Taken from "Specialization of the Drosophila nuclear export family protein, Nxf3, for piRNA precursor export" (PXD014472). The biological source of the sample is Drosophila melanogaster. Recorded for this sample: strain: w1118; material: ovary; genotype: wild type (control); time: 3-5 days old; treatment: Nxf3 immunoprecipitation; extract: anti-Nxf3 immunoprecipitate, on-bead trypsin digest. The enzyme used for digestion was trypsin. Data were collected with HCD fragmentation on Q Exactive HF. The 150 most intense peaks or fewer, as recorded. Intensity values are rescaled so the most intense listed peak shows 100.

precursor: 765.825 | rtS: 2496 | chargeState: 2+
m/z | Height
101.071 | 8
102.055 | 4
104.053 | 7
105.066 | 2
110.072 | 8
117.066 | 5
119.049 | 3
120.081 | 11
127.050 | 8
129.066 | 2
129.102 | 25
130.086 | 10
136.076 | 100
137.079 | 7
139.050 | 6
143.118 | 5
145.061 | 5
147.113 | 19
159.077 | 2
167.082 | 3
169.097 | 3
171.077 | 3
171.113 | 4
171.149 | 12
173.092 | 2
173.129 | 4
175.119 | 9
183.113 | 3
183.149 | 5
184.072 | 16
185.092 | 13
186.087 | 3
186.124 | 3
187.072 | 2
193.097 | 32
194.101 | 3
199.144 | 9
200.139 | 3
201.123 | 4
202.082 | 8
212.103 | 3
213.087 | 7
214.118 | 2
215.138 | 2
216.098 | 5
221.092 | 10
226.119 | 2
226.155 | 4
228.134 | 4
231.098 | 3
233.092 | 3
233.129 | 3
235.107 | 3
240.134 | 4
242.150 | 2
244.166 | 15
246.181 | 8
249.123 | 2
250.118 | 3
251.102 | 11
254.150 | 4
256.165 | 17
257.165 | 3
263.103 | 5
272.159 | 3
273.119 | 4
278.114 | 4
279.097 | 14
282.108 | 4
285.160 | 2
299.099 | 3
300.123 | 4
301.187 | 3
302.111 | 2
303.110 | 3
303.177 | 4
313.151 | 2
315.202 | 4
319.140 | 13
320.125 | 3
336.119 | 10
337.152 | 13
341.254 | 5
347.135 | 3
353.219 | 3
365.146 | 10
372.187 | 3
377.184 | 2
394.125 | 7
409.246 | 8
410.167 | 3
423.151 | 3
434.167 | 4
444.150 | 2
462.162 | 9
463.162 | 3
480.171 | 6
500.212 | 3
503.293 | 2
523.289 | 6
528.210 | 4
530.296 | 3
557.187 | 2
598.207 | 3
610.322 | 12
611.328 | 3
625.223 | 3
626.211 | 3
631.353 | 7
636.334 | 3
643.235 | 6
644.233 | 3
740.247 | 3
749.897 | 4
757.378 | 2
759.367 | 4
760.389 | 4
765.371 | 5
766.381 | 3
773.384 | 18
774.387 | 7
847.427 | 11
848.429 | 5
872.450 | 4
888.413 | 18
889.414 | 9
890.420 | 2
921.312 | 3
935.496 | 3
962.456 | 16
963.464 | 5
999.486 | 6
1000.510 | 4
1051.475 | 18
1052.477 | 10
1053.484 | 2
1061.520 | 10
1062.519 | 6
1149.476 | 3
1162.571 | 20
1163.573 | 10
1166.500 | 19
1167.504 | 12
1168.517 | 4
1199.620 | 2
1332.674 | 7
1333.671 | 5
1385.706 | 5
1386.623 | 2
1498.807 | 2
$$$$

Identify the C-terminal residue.
Residue: lysine (K).

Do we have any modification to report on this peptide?
The answer is no.

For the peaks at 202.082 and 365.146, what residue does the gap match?
The gap comes to 163.064. The residue that fits is tyrosine (Y), residue mass 163.063.

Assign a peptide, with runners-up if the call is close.
GSGYDYDYSNYVK (99%)

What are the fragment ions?
a2: 117.066
b2-18: 127.050
y1-18: 129.102
y1-17: 130.086
imm(Y): 136.076
imm(Y) 13C: 137.079
b2: 145.061
y1: 147.113
b3-18: 184.072
b3: 202.082
y2: 246.181
int GYD: 336.119
a4: 337.152
b4-18: 347.135
b4: 365.146
int NYV: 377.184
int DYD: 394.125
y3: 409.246
int SGYD: 423.151
b5-18: 462.162
b5-18 13C: 463.162
b5: 480.171
y4: 523.289
int YSNY: 528.210
int YDYD: 557.187
y5: 610.322
y5 13C: 611.328
b6-18: 625.223
b6: 643.235
b6 13C: 644.233
b7-18: 740.247
y6: 773.384
y6 13C: 774.387
y7: 888.413
y7 13C: 889.414
y7 13C2: 890.420
y8: 1051.475
y8 13C: 1052.477
y8 13C2: 1053.484
y9-17: 1149.476
y9: 1166.500
y9 13C: 1167.504
y9 13C2: 1168.517

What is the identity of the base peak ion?
What appears at m/z 136.076 is imm(Y), namely the immonium ion of tyrosine.